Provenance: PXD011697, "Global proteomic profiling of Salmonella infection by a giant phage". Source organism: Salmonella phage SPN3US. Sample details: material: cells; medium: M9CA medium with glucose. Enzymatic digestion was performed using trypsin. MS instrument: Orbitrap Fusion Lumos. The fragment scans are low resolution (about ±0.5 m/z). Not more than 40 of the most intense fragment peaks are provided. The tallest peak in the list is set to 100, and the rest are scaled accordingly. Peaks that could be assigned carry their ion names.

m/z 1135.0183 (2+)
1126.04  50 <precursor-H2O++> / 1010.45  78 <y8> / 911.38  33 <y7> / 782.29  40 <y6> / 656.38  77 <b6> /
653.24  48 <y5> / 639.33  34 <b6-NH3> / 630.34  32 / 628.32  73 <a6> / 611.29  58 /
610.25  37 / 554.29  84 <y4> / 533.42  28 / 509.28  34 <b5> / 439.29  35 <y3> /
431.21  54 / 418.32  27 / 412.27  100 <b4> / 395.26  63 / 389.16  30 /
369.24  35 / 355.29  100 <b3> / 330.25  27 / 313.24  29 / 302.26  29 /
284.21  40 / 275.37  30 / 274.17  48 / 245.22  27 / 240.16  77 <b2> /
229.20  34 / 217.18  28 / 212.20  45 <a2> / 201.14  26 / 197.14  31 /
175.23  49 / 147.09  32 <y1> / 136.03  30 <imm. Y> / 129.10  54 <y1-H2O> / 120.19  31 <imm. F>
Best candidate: (+26)-VNDGPFADFNGVVEEVDYEK 0.85; something else 0.15
Modifications: an acetaldehyde adduct on the N-terminus | Intensity explained: 58% | Neutral mass: 2268.022 Da